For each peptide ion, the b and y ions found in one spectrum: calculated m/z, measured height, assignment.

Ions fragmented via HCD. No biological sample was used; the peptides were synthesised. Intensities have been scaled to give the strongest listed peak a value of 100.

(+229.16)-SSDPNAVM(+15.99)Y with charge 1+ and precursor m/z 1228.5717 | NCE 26
317.202|2 = b1
329.117|1 = y2
404.234|2 = b2
519.261|100 = b3
616.314|1 = b4
710.318|20 = y6
730.357|12 = b5
801.394|31 = b6
825.345|3 = y7
900.462|66 = b7
1047.498|20 = b8

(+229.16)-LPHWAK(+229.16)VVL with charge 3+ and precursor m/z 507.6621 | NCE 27
231.170|7 = y2
289.187|55 = b3++
343.254|17 = b1
382.226|55 = b4++
417.745|48 = b5++
440.307|14 = b2
472.810|24 = y6++
577.366|100 = b3
589.866|3 = y8++
596.374|10 = b6++
645.908|7 = b7++
687.497|28 = y4
758.534|45 = y5
944.613|17 = y6

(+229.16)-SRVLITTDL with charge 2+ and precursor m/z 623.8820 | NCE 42
132.102|27 = y1
247.129|38 = y2
317.202|4 = b1
343.232|48 = b4++
348.177|5 = y3
399.774|23 = b5++
449.224|2 = y4
450.297|24 = b6++
473.303|40 = b2
500.821|17 = b7++
558.335|100 = b8++
572.372|7 = b3
685.456|21 = b4
798.540|11 = b5
899.588|5 = b6
930.562|1 = y8
1000.635|2 = b7
1115.662|5 = b8

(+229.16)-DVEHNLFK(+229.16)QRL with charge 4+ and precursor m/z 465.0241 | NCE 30
345.197|18 = b1
355.687|59 = b4++
387.263|6 = y4++
412.709|47 = b5++
428.929|41 = y8+++
444.266|24 = b2
469.251|12 = b6++
481.278|6 = b8+++
504.966|12 = y10+++
517.340|65 = y6++
573.308|71 = b3
574.361|100 = y7++
642.891|12 = y8++

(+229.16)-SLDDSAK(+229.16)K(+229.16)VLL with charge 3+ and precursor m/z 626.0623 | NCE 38
245.186|2 = y2
317.202|16 = b1
430.286|11 = b2
529.889|8 = y5++
545.313|50 = b3
565.407|7 = y6++
608.923|100 = y7++
660.340|69 = b4
666.437|45 = y8++
701.512|10 = y4
723.950|17 = y9++
747.372|3 = b5
766.966|2 = b8++
780.492|17 = y10++
816.500|3 = b9++
818.409|2 = b6

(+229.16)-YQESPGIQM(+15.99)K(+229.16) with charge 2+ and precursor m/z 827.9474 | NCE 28
376.276|32 = y1
393.234|61 = b1
459.768|6 = y6++
503.284|4 = y7++
521.292|42 = b2
523.311|16 = y2
650.335|86 = b3
651.370|30 = y3
737.367|100 = b4
821.475|6 = y5
891.441|9 = b6
918.528|53 = y6
1004.525|22 = b7
1005.560|34 = y7
1132.584|15 = b8
1134.603|11 = y8
1262.661|11 = y9
1279.619|4 = b9

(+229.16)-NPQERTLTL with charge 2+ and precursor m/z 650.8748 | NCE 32
132.102|3 = y1
233.150|23 = y2
344.213|100 = b1
346.234|1 = y3
427.738|23 = b5++
441.266|2 = b2
478.262|11 = b6++
479.272|3 = y8++
534.804|20 = b7++
569.324|11 = b3
585.327|39 = b8++
603.382|18 = y5
698.367|17 = b4
732.425|4 = y6
860.484|2 = y7
957.536|58 = y8
1068.600|1 = b7

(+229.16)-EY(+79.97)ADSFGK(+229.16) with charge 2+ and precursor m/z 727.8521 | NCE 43
359.213|100 = b1
376.276|70 = y1
433.297|83 = y2
580.366|31 = y3
602.242|40 = b2
667.398|91 = y4
673.280|18 = b3
782.425|22 = y5
788.307|81 = b4
853.462|21 = y6
875.339|14 = b5
1022.407|7 = b6
1079.428|11 = b7
1096.491|10 = y7

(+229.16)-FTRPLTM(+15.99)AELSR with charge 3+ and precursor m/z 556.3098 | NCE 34
175.119|100 = y1
262.151|12 = y2
317.697|59 = b3++
375.235|59 = y3
377.239|18 = b1
473.290|6 = b6++
478.286|18 = b2
504.278|18 = y4
546.807|18 = b7++
575.315|47 = y5
582.326|12 = b8++
646.847|41 = b9++
703.389|12 = b10++
722.350|12 = y6
746.905|12 = b11++
823.398|12 = y7

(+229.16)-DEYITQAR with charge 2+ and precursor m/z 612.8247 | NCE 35
175.119|100 = y1
246.156|13 = y2
345.197|48 = b1
374.215|7 = y3
474.240|37 = b2
475.262|13 = y4
588.346|8 = y5
637.303|50 = b3
750.387|30 = b4
751.410|21 = y6
851.435|13 = b5
880.452|21 = y7
979.493|9 = b6
1050.531|8 = b7

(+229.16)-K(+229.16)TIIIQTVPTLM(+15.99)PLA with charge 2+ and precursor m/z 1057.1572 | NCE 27
203.139|3 = y2
300.192|69 = y3
447.227|30 = y4
560.311|2 = y5
587.428|3 = b1
628.921|25 = b7++
678.455|100 = b8++
688.476|1 = b2
726.981|2 = b9++
758.412|81 = y7
777.505|23 = b10++
801.560|6 = b3
834.047|30 = b11++
857.480|4 = y8
907.565|74 = b12++
914.644|11 = b4
958.528|1 = y9
1012.633|8 = b14++
1027.728|13 = b5
1155.786|10 = b6
1256.834|19 = b7
1355.903|84 = b8
1554.003|5 = b10
1667.087|7 = b11
1814.123|6 = b12

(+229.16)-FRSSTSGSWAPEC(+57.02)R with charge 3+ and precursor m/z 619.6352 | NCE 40
175.119|67 = y1
267.173|12 = b2++
281.126|19 = y4++
310.690|2 = b3++
335.150|90 = y2
354.206|4 = b4++
404.729|3 = b5++
448.245|5 = b6++
464.192|15 = y3
476.756|9 = b7++
520.272|30 = b8++
533.340|4 = b2
561.245|100 = y4
613.312|36 = b9++
632.282|60 = y5
648.830|32 = b10++
761.878|4 = b12++
808.451|4 = b5
818.361|24 = y6
841.893|5 = b13++
905.393|10 = y7
952.505|8 = b7
962.415|15 = y8
1039.537|30 = b8
1049.447|14 = y9
1150.495|6 = y10
1225.616|6 = b9
1237.527|3 = y11
1296.653|7 = b10
1324.559|7 = y12